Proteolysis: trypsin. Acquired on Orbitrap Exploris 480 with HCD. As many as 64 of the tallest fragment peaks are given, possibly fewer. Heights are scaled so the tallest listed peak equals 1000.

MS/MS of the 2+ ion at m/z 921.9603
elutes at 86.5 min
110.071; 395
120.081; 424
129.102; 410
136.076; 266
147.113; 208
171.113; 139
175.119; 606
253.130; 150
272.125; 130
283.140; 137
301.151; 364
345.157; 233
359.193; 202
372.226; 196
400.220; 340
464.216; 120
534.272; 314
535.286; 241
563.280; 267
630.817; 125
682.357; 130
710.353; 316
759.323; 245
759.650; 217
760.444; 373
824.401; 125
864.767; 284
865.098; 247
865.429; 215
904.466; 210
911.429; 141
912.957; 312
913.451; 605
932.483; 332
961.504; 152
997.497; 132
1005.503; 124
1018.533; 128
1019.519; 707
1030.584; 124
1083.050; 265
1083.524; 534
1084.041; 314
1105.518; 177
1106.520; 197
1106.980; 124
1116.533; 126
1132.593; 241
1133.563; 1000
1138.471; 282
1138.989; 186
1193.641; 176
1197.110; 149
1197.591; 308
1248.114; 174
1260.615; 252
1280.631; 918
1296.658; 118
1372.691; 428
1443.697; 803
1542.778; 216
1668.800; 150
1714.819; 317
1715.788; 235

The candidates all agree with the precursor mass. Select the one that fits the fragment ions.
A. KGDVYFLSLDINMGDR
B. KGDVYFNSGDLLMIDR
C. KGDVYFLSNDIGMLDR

B, i.e. KGDVYFNSGDLLMIDR.

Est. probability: 0.99
Marked peaks: 175.119 y1 +R | 534.272 y4 +MID | 760.444 y6 +LL | 932.483 y8 +GD | 1019.519 y9 +S | 1133.563 y10 +N | 1280.631 y11 +F | 1443.697 y12 +Y | 1542.778 y13 +V | 1714.819 y15 +GD | 301.151 b3 +KGD | 400.220 b4 +V | 563.280 b5 +Y | 710.353 b6 +F | 824.401 b7 +N | 911.429 b8 +S | 1668.800 b15 | 1116.533 y10-NH3 | 283.140 b3-H2O | 372.226 a4 | 535.286 a5 | 682.357 a6 | 912.957 precursor-H2O²⁺ | 913.451 precursor-NH3²⁺ | 272.125 internal GDV | 120.081 F immonium | 136.076 Y immonium